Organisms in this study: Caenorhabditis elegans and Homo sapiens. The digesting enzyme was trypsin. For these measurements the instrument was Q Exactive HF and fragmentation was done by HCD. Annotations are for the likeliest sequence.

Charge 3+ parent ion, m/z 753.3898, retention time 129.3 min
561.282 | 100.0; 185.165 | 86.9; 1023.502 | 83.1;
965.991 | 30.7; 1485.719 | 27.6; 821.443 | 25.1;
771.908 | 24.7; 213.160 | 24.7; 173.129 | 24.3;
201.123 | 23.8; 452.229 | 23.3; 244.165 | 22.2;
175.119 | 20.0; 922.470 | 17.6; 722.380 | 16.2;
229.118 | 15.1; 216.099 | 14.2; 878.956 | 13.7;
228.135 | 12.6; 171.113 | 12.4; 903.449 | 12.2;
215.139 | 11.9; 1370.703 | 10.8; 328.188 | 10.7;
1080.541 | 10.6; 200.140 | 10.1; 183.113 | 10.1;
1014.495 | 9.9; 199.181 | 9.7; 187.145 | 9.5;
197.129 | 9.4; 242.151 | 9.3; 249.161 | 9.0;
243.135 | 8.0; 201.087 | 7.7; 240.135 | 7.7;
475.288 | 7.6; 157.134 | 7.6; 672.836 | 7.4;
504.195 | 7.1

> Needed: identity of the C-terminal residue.
It is arginine (R).

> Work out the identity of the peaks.
y_1 +R = 175.119, y_5 = 561.282, y_8 +ARD = 903.449, y_8++ = 452.229, y_12++ = 672.836, y_13++ +V = 722.380, y_14++ +V = 771.908, y_15++ +V = 821.443, y_16++ +D = 878.956, y_17++ +S = 922.470, y_18++ +S = 965.991, y_19++ +D = 1023.502, b_2 +VI = 213.160, b_3 +D = 328.188, y_19-H2O++ = 1014.495, a_2 = 185.165, internal-VQ-CO = 200.140, internal-ID-CO = 201.123, internal-VQ = 228.135, internal-ID = 229.118

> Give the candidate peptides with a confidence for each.
VIDSSDVVVQVVDARDPMGTR
Chance of being right: 99%
Alternative assignments: none

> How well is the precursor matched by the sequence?
Taking 753.3864 as the calculated m/z, the error equals +4.6 ppm.